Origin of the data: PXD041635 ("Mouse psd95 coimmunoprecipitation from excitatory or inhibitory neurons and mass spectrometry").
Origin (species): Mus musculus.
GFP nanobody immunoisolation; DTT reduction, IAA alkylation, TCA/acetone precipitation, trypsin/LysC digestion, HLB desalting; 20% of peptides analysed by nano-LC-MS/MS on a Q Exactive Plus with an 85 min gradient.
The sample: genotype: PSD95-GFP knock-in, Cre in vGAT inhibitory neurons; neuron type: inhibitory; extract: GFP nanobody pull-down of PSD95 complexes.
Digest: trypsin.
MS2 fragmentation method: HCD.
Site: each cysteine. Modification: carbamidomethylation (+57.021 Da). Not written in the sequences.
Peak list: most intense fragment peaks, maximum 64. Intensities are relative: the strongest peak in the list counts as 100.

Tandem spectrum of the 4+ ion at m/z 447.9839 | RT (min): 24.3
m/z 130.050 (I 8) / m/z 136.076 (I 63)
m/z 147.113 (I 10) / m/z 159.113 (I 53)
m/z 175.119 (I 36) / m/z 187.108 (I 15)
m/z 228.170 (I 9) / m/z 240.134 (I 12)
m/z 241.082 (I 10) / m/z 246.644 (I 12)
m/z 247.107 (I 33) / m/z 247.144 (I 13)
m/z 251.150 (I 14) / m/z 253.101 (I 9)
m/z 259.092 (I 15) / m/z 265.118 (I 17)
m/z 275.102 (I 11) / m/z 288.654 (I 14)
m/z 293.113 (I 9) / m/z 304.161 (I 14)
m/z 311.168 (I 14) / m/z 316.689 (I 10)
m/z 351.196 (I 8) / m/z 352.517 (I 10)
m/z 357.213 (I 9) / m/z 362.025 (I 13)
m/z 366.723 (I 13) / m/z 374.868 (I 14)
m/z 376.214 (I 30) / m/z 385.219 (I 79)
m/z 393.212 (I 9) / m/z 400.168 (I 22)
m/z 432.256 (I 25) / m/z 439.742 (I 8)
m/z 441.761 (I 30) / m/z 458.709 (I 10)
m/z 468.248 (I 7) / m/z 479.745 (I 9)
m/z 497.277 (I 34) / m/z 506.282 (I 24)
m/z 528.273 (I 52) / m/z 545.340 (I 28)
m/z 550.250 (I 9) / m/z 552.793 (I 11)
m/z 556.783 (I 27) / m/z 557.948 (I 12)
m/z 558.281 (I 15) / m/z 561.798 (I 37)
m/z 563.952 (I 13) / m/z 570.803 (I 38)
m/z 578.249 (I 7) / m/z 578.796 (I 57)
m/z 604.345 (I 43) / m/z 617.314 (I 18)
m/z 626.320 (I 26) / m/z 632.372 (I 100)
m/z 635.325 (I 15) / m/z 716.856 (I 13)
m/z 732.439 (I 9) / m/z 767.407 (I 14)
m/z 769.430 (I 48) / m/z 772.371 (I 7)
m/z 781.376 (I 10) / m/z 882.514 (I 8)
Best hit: VKEYEEEIHSLKER [99%]
Bonds covered: 13 of 13
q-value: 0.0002
Measured neutral mass: 1787.906 Da
Labelled peaks:
136.076	Imm-Y
175.119	y1+
228.170	b2+
241.082	EE-H2O internal
251.150	IH internal
259.092	EE internal
265.118	EY-CO internal
275.102	EY-H2O internal
293.113	EY internal
304.161	y2+
316.689	y5++
357.213	b3+
376.214	y6-H2O++
385.219	y6++
432.256	y3+
441.761	y7++
497.277	y8-H2O++
506.282	y8++
545.340	y4+
550.250	KEYE internal
561.798	y9-H2O++
563.952	y13+++
570.803	y9++
626.320	y10-H2O++
632.372	y5+
635.325	y10++
716.856	y11++
769.430	y6+
772.371	y12-H2O++
781.376	y12++
882.514	y7+